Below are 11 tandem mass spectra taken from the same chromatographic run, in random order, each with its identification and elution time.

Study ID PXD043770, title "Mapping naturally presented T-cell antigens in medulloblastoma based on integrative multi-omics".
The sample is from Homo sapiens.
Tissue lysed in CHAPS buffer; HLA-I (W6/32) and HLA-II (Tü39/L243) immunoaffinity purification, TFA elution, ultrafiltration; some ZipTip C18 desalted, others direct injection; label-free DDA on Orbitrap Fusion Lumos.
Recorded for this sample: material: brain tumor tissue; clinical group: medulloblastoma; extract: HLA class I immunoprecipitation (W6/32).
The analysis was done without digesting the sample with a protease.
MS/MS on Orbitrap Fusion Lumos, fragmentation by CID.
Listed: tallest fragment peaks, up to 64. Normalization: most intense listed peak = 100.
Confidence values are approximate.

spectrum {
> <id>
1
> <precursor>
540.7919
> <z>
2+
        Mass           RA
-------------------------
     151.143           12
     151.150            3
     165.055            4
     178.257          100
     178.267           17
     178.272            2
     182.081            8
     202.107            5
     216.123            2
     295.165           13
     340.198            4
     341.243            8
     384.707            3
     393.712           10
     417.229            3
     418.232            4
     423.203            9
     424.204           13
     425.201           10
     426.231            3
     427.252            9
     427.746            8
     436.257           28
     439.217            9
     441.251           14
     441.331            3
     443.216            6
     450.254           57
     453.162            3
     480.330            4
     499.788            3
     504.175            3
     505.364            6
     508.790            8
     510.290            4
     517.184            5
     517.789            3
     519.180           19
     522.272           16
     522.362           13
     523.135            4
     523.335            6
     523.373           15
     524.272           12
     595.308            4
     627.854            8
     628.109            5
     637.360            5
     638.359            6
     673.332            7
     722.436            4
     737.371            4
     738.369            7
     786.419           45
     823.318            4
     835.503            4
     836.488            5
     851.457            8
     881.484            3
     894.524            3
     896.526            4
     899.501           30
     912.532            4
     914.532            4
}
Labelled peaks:
182.08: y1 +Y
295.17: y2 +L
836.49: y7
673.33: b6
786.42: b7 +L
393.71: b7^2
899.50: b8 +L
450.25: b8^2
384.71: b7-H2O^2
835.50: b8-CH4SO
881.48: b8-H2O
441.25: b8-H2O^2
508.79: prec-CH4SO^2
340.20: PNK internal
Ranking:
#1 M[Oxidation]PNKSVLLY: 0.99
Retention time: 40.4 min

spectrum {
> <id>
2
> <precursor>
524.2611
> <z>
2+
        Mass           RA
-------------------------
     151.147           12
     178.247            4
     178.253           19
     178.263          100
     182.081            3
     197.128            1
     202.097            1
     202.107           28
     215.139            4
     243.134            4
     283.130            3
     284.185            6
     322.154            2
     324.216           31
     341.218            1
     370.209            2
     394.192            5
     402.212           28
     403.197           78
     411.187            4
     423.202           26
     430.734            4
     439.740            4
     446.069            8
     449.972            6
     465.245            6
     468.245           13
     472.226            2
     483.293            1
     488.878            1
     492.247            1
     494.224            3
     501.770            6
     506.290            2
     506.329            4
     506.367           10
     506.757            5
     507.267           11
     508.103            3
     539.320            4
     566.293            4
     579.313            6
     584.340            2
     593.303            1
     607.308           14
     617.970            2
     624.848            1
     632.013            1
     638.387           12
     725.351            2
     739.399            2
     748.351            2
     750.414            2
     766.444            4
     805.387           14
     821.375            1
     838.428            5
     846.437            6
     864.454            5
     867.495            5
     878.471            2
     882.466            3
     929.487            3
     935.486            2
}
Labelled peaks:
322.15: y2 +RM[Oxidation]
423.20: y3 +T
593.30: y5 +GI
805.39: y7 +PD
403.20: y7^2
243.13: b2 +EL
882.47: b8
394.19: y7-H2O^2
494.22: b5-H2O
607.31: b6-H2O
864.45: b8-H2O
215.14: a2
Ranking:
#1 ELPDGITRM[Oxidation]: 0.99
Retention time: 35.8 min

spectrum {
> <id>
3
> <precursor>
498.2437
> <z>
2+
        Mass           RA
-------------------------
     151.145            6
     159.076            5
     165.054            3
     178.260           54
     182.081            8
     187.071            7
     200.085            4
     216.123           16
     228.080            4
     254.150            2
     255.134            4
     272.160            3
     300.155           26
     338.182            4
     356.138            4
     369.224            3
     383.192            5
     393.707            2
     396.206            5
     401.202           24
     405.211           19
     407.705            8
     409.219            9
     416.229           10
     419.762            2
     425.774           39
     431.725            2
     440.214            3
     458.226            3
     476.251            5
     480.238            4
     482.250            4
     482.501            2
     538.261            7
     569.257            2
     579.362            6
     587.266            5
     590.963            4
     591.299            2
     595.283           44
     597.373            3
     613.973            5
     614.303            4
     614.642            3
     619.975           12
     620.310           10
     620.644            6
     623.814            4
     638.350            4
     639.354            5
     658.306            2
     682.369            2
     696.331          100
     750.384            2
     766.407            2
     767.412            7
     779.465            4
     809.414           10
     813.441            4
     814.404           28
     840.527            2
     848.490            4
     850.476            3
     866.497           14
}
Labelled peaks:
182.08: y1 +Y
338.18: y2 +R
409.22: y3 +A
538.26: y4 +E
595.28: y5 +G
696.33: y6 +T
809.41: y7 +I
405.21: y7^2
187.07: b2 +DA
300.16: b3 +I
401.20: b4 +T
458.23: b5 +G
587.27: b6 +E
658.31: b7 +A
814.40: b8 +R
407.71: b8^2
396.21: y7-H2O^2
431.73: y8-H2O^2
383.19: b4-H2O
440.21: b5-H2O
569.26: b6-H2O
159.08: a2
272.16: a3
Ranking:
#1 DAITGEARY: 0.99
Retention time: 33.5 min

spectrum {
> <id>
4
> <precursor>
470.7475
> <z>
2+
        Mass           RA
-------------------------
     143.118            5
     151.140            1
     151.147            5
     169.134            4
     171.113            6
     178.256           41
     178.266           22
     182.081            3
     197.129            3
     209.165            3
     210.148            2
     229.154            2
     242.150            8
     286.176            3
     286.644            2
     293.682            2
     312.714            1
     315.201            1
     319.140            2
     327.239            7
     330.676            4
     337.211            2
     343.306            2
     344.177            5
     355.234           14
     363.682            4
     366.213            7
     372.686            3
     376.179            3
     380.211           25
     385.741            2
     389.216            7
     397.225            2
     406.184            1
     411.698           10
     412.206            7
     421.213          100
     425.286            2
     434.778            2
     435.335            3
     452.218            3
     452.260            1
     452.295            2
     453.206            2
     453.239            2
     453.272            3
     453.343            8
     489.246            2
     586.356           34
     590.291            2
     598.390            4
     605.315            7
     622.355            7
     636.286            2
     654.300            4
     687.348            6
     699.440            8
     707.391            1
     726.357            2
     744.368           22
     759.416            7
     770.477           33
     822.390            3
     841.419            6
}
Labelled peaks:
182.08: y1 +Y
319.14: y2 +H
489.25: y4 +GL
590.29: y5 +T
687.35: y6 +P
344.18: y6^2
744.37: y7 +G
372.69: y7^2
841.42: y8 +P
421.21: y8^2
197.13: b2 +VP
622.36: b7
759.42: b8 +H
380.21: b8^2
286.64: y5-H2O^2
726.36: y7-H2O
363.68: y7-H2O^2
412.21: y8-H2O^2
169.13: a2
Ranking:
#1 VPGPTGLHY: 0.99
Further peaks fit a co-eluting peptide: AVALPLQTK [z=2] - b2 171.11, b3 242.15, b4 355.23, y5 586.36, y6 699.44, y7 770.48
Retention time: 40.3 min

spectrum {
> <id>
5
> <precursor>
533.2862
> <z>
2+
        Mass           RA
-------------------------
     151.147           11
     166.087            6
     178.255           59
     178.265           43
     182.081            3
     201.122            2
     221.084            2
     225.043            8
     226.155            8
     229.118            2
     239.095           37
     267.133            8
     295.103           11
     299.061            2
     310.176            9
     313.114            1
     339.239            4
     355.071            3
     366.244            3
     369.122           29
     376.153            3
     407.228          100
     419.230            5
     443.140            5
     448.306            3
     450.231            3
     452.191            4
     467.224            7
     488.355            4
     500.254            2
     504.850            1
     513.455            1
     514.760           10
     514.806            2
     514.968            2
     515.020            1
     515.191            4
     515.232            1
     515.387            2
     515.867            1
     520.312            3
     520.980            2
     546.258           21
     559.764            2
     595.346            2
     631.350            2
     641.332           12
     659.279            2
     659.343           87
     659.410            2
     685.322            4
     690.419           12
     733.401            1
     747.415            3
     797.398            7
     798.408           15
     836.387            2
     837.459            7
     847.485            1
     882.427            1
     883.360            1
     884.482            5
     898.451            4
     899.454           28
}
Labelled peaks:
182.08: y1 +Y
310.18: y2 +K
407.23: y3 +P
520.31: y4 +I
690.42: y6 +GL
837.46: y7 +M[Oxidation]
419.23: y7^2
229.12: b2 +DL
376.15: b3 +M[Oxidation]
546.26: b5 +GL
659.34: b6 +I
884.48: b8 +PK
595.35: b6-CH4SO
641.33: b6-H2O
201.12: a2
631.35: a6
226.16: PK internal
339.24: IPK internal
Ranking:
#1 DLM[Oxidation]GLIPKY: 0.99
Retention time: 64.2 min

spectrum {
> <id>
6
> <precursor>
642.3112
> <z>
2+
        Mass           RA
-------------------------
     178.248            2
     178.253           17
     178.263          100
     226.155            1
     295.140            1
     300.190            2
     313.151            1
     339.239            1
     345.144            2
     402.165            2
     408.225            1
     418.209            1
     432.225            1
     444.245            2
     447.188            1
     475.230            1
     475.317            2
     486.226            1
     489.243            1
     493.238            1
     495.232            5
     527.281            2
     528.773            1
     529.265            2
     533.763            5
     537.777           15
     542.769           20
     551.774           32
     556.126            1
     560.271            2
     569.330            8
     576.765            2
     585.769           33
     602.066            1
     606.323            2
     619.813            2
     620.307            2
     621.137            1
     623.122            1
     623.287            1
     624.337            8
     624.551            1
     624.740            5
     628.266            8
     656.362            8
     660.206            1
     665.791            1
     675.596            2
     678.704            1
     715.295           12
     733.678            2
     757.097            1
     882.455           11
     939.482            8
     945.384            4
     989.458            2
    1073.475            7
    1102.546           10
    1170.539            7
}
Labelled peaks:
345.14: y2 +YY
402.17: y3 +G
628.27: y5 +PE
715.30: y6 +S
945.38: y8 +TE
1073.48: y9 +K
1170.54: y10 +P
585.77: y10^2
339.24: b3 +IPK
569.33: b5 +TE
656.36: b6 +S
882.46: b8 +PE
939.48: b9 +G
1102.55: b10 +Y
551.77: b10^2
576.77: y10-H2O^2
542.77: b10-H2O^2
226.16: PK internal
447.19: PEGY internal
Ranking:
#1 IPKTESPEGYY: 0.99
Retention time: 38.4 min

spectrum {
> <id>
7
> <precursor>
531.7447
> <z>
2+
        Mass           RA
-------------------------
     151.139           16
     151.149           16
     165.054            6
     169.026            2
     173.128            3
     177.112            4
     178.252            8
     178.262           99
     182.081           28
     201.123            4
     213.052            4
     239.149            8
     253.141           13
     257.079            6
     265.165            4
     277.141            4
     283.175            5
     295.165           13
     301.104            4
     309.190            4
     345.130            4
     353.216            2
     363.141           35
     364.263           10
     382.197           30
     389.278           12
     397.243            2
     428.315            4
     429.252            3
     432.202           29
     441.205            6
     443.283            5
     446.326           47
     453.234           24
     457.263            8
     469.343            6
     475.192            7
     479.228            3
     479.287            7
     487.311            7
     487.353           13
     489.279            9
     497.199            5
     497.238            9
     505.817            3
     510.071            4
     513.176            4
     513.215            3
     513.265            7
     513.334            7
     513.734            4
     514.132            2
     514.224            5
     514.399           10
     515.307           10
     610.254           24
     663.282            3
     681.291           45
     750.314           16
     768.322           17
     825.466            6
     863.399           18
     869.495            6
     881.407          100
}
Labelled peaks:
182.08: y1 +Y
295.17: y2 +L
382.20: y3 +S
453.23: y4 +A
610.25: b5
681.29: b6 +A
768.32: b7 +S
881.41: b8 +L
663.28: b6-H2O
750.31: b7-H2O
863.40: b8-H2O
Ranking:
#1 M[Oxidation]TFDVASLY: 0.99
Retention time: 71.1 min

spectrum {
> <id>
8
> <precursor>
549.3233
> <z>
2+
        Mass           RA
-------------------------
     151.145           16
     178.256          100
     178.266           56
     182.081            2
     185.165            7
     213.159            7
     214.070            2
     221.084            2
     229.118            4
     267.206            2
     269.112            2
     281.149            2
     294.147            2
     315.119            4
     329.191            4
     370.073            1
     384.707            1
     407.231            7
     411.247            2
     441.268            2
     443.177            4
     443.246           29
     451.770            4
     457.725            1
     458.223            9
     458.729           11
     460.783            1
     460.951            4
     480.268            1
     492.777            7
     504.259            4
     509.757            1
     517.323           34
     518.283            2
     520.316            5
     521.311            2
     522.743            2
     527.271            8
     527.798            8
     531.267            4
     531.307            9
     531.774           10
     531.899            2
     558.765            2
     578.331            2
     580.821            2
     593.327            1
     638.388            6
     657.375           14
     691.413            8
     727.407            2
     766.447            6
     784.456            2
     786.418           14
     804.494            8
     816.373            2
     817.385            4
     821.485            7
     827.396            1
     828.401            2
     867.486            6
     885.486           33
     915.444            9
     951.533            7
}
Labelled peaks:
294.15: y2 +M[Oxidation]K
407.23: y3 +I
520.32: y4 +I
657.38: y5 +H
329.19: y5^2
786.42: y6 +E
885.49: y7 +V
443.25: y7^2
492.78: y8^2 +V
213.16: b2 +IV
441.27: b4 +VE
578.33: b5 +H
691.41: b6 +I
804.49: b7 +I
951.53: b8 +M[Oxidation]
384.71: y6-H2O^2
821.49: y7-CH4SO
411.25: y7-CH4SO^2
460.78: y8-CH4SO^2
185.17: a2
517.32: prec-CH4SO^2
Ranking:
#1 IVVEHIIM[Oxidation]K: 0.99
Retention time: 35.7 min

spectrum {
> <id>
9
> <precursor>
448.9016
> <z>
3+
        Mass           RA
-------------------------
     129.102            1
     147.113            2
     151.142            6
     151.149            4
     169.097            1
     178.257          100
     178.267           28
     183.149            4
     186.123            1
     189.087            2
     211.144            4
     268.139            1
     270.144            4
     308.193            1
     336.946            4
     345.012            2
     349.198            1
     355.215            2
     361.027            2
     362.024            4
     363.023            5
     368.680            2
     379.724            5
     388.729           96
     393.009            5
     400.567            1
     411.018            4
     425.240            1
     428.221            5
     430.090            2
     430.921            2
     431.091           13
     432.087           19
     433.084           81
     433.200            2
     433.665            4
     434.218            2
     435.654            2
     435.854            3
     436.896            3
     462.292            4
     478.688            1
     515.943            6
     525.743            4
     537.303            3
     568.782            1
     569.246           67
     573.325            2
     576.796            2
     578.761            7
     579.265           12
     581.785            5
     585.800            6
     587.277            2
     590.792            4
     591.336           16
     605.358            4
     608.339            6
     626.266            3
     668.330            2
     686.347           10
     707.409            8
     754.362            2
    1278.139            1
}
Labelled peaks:
147.11: y1 +K
462.29: y4 +TTI
591.34: y5 +E
388.73: y7^2 +GK
268.14: b2 +[Gln->pyro-Glu]-QR
569.25: b4 +WD
626.27: b5 +G
754.36: b6 +K
129.10: y1-H2O
573.33: y5-H2O
379.72: y7-H2O^2
368.68: b6-H2O^2
433.20: b7-H2O^2
590.79: b10-H2O^2
Ranking:
#1 [Gln->pyro-Glu]-QRWDGKETTIK: 0.99
Retention time: 30.9 min

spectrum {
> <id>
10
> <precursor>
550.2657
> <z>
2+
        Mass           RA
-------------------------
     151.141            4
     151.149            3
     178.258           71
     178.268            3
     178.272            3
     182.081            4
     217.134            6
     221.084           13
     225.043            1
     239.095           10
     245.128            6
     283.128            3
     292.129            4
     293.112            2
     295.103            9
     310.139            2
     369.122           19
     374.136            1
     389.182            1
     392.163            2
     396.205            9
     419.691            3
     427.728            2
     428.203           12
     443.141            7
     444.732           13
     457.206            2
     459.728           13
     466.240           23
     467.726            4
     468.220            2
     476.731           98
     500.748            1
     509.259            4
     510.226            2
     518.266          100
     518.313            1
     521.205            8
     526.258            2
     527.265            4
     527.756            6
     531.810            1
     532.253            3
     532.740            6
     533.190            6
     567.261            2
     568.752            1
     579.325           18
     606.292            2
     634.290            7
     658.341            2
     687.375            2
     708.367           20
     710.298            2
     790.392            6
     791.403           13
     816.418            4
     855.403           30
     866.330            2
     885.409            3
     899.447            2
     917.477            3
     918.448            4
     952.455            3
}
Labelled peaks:
182.08: y1 +Y
310.14: y2 +Q
466.24: y3 +R
579.33: y4 +I
708.37: y5 +E
855.40: y6 +M[Oxidation]
428.20: y6^2
952.46: y7 +P
476.73: y7^2
245.13: b2 +FP
392.16: b3 +M[Oxidation]
521.21: b4 +E
634.29: b5 +I
790.39: b6 +R
918.45: b7 +Q
459.73: b7^2
292.13: y2-H2O
293.11: y2-NH3
791.40: y6-CH4SO
396.21: y6-CH4SO^2
419.69: y6-NH3^2
444.73: y7-CH4SO^2
467.73: y7-H2O^2
468.22: y7-NH3^2
457.21: b4-CH4SO
217.13: a2
606.29: a5
518.27: prec-CH4SO^2
374.14: PM[Oxidation]E internal
Ranking:
#1 FPM[Oxidation]EIRQY: 0.99
Retention time: 41.7 min

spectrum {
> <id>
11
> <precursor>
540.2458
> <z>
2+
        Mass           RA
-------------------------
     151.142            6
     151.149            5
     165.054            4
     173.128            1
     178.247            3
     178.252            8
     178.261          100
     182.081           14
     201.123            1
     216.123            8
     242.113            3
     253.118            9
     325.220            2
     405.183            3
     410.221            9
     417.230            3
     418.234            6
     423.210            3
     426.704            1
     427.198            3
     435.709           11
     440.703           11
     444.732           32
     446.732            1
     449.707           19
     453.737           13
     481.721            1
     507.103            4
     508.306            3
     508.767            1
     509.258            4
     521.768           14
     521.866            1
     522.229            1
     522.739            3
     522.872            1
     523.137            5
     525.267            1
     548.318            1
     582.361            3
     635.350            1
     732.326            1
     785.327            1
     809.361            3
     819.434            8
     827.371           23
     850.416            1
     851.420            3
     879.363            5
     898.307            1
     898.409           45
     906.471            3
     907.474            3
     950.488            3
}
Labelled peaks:
182.08: y1 +Y
253.12: y2 +A
732.33: y6
879.36: y7 +M[Oxidation]
201.12: b2 +SI
827.37: b7
898.41: b8 +A
449.71: b8^2
809.36: b7-H2O
405.18: b7-H2O^2
440.70: b8-H2O^2
173.13: a2
Ranking:
#1 SIM[Oxidation]EHNVAY: 0.99
Retention time: 29.1 min